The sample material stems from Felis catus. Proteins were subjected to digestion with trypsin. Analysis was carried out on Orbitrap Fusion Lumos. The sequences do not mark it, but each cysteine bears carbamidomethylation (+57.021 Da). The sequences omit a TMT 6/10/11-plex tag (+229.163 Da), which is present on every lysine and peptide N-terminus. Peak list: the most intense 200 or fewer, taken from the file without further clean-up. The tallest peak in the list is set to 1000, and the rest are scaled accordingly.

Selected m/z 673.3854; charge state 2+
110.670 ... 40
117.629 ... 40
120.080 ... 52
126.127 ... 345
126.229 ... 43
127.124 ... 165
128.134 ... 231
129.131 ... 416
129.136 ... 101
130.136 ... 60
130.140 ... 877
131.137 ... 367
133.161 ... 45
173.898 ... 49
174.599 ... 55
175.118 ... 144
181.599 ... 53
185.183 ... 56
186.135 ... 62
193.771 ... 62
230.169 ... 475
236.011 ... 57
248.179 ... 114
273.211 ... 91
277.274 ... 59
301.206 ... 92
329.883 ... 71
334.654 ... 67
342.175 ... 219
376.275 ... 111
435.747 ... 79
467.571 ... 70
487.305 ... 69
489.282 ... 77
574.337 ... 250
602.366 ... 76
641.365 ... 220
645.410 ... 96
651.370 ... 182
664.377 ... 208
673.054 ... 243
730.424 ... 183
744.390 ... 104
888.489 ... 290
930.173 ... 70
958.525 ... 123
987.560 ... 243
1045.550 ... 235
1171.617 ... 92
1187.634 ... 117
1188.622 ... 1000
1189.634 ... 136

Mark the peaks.
* 175.118 = y1+ +R
* 744.390 = y7+
* 958.525 = y9+ +TL
* 1045.550 = y10+ +S
* 301.206 = b1+ +A
* 489.282 = b3+ +ST
* 602.366 = b4+ +L
* 730.424 = b5+ +Q
* 888.489 = b7+ +TG
* 987.560 = b8+ +V
* 342.175 = y3-NH3+
* 273.211 = a1+
* 664.377 = precursor-H2O++
* 230.169 = tag ion
* 126.127 = tag reporter
* 127.124 = tag reporter
* 128.134 = tag reporter
* 129.131 = tag reporter
* 129.136 = tag reporter
* 130.136 = tag reporter
* 130.140 = tag reporter
* 131.137 = tag reporter

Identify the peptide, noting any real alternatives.
  ASTLQTGVPSR (prob. 0.99)